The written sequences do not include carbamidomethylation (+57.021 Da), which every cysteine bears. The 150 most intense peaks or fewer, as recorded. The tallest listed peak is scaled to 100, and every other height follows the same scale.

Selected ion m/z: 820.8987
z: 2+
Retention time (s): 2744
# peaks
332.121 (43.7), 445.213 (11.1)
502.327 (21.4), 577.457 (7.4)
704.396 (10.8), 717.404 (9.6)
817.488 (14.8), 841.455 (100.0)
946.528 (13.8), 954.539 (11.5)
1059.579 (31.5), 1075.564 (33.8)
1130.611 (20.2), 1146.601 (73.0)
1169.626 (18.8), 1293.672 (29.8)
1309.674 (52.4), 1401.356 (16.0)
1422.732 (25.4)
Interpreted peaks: 332.121 = b3, 502.327 = y4, 704.396 = y5, 817.488 = y6, 946.528 = y7, 1075.564 = y8, 1146.601 = y9, 1309.674 = y10
Interpretation: MAEYAEELW(+15.99)ELLK
Probability correct: 0.90
Other candidates: n/a
PTMs: oxidation on W9 | Formula: C75H113N15O24S | Precursor error: +1.5 ppm | Explained intensity: 48% | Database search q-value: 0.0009 | Neutral mass: 1639.783 Da | Residues whose order the peaks leave open: M1-E3, E10-K13

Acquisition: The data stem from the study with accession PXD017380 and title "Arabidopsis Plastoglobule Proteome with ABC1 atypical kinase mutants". Organism: Arabidopsis thaliana. The sample: strain: Col-0; time: 2.5 weeks growth; medium: soil, 16 hour photoperiod. The protease used was trypsin. Acquisition instrument: Q Exactive.